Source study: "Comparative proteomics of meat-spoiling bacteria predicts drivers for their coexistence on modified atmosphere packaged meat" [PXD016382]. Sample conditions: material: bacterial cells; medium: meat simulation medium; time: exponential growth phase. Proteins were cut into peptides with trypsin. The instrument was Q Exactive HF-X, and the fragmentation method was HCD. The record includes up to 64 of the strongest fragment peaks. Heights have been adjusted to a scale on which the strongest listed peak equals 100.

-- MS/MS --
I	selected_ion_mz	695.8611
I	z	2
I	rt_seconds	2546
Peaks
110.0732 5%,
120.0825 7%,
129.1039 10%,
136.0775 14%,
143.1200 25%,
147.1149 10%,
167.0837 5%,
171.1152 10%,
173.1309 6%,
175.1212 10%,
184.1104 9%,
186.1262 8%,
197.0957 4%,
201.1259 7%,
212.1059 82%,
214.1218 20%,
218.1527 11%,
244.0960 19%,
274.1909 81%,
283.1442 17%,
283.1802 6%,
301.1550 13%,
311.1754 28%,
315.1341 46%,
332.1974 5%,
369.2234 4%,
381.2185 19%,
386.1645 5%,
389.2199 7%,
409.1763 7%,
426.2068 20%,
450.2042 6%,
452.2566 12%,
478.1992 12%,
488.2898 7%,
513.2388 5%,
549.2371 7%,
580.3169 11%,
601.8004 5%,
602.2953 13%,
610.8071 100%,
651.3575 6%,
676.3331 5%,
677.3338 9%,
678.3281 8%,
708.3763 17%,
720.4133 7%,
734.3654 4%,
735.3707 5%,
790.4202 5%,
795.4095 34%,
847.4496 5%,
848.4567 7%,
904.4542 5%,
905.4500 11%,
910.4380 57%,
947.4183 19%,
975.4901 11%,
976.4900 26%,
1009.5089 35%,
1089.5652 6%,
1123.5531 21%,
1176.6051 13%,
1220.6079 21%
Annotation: immonium Y = 136.0775, a2 = 143.1200, b2 = 171.1152, y1 = 175.1212, int(PN-CO) = 184.1104, int(PN) = 212.1059, y2 = 274.1909, int(VPN) = 311.1754, y3 = 389.2199, int(PNVD) = 426.2068, y4 = 488.2898, int(PNVDS) = 513.2388, y11-H2O²⁺ = 601.8004, y11-NH3²⁺ = 602.2953, y11²⁺ = 610.8071, y5 = 651.3575, y6 = 708.3763, y7 = 795.4095, y8 = 910.4380, y9 = 1009.5089, y10 = 1123.5531, y11 = 1220.6079
Sequences that fit:
- AVPNVDSGYVDVR, probability 0.99
PTMs: none
Calculated monoisotopic mass: 1389.6888 Da
Precursor error: +13.5 ppm
Explained intensity: 59%
Cleavages seen: 11 of 12
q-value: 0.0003
Residues whose order the peaks leave open: A1-V2
Likely co-fragmented peptide: VNSIADLTNEANK, 2+, precursor 694.86. Ions: y1 = 147.1149, b2 = 214.1218, b3 = 301.1550, y3 = 332.1974, y6 = 676.3331, y8 = 904.4542, y9 = 975.4901